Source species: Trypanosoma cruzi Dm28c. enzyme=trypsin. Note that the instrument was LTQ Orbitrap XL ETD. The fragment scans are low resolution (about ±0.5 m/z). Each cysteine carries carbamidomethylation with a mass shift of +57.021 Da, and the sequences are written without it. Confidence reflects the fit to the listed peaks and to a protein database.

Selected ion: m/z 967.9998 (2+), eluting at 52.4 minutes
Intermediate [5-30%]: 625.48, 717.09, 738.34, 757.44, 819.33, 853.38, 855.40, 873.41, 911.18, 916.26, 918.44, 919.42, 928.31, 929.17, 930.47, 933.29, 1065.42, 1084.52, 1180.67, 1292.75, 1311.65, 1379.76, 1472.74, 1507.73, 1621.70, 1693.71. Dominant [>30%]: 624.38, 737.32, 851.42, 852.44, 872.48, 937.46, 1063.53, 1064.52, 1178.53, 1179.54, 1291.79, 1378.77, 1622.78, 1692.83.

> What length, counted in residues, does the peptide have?
A total of 17 residues.

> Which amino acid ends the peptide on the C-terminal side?
That is arginine (R).

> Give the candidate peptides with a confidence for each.
NKANESLDVLNLGQYTR, confident, 99%

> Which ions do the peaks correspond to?
624.38  y5
737.32  y6
851.42  y7
1063.53  y9
1178.53  y10
1291.79  y11
1378.77  y12
1507.73  y13
1621.70  y14
1692.83  y15
911.18  y16^2+
757.44  b7
872.48  b8
1084.52  b10
1311.65  b12
855.40  b8-NH3
625.48  y5 M+1
738.34  y6 M+1
852.44  y7 M+1
873.41  b8 M+1
1064.52  y9 M+1
1179.54  y10 M+1
1292.75  y11 M+1
1379.76  y12 M+1
1693.71  y15 M+1

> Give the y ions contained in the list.
y5, y6, y7, y9, y10, y11, y12, y13, y14, y15 and y16.

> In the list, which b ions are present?
b7, b8, b10 and b12.